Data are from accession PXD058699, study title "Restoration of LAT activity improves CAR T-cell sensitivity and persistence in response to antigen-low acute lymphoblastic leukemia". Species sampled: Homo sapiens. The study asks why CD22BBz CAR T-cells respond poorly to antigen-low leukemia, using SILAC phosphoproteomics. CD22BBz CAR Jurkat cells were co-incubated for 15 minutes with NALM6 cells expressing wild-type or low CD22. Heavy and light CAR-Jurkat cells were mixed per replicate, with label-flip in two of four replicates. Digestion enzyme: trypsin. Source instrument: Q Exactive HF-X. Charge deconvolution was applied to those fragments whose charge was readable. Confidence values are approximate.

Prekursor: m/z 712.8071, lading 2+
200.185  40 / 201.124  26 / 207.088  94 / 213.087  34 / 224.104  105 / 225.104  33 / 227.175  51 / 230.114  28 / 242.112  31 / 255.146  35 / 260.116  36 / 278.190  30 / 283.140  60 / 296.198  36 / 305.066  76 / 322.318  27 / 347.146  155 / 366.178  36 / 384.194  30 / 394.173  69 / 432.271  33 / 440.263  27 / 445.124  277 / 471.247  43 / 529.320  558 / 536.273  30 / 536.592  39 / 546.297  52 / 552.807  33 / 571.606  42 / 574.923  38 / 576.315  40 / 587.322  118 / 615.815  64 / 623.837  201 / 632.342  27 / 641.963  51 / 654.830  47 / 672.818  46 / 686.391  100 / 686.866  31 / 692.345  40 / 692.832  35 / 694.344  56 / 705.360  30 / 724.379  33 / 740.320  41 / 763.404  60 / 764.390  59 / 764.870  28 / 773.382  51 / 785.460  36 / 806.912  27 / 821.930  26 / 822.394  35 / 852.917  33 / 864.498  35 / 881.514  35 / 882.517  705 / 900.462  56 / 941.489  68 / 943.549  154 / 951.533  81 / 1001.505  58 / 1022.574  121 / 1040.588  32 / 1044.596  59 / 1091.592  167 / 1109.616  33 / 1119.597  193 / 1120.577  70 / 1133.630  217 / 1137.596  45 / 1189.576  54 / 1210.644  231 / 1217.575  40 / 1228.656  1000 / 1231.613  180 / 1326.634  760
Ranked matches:
  HS[Phospho]AS[Phospho]PVVFTSAR[Label:13C(6)] (prob. 0.99)
Modifications: phosphorylation on S2, phosphorylation on S4 and a heavy SILAC label on R12; Elemental formula: C49[13C]6H89N17O23P2; Precursor error: +0.2 ppm; Bond coverage: 6 of 11; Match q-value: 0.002; Protein: Signal-induced proliferation-associated 1-like protein 1 (SIPA1L1, O43166); Position in protein: 1430-1441; Organism: Homo sapiens
What each peak is: 207.088 -> b2-98 | 296.198 -> PVV internal | 305.066 -> b2 | 440.263 -> y4 | 445.124 -> b4-98 | 587.322 -> y5 | 686.391 -> y6 | 740.320 -> b7-98 | 785.460 -> y7 | 864.498 -> y8-18 | 882.517 -> y8 | 951.533 -> y9-98 | 1022.574 -> y10-98 | 1120.577 -> y10 | 1189.576 -> y11-98